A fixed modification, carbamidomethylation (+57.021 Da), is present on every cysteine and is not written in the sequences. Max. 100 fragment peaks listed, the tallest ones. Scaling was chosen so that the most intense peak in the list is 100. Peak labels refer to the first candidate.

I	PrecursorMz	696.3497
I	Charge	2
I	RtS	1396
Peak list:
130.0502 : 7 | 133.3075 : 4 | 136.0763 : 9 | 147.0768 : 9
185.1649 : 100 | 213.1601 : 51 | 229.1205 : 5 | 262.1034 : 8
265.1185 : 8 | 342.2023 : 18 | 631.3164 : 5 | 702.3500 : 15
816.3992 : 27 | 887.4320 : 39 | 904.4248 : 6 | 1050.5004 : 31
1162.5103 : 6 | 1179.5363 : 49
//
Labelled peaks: 147.0768: y1 +Q, 262.1034: y2 +D, 631.3164: y5 +NRV, 702.3500: y6 +A, 816.3992: y7 +N, 887.4320: y8 +A, 1050.5004: y9 +Y, 1179.5363: y10 +E, 213.1601: b2 +IV, 342.2023: b3 +E, 130.0502: y1-NH3, 1162.5103: y10-NH3, 185.1649: a2, 229.1205: internal-VE, 136.0763: immonium Y
ID: IVEYANANRVDQ, 0.99
Mods: none; Molecular formula: C59H94N18O21; Error: +0.5 ppm; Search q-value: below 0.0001; Neutral mass: 1390.685 Da; Residues whose order the peaks leave open: I1-V2, N8-V10

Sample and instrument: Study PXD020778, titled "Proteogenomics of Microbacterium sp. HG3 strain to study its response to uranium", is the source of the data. The material is from Microbacterium sp. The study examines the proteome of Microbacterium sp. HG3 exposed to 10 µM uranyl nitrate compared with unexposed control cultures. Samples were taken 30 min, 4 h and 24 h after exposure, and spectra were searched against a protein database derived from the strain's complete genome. Protease: trypsin. MS instrument: Q Exactive HF.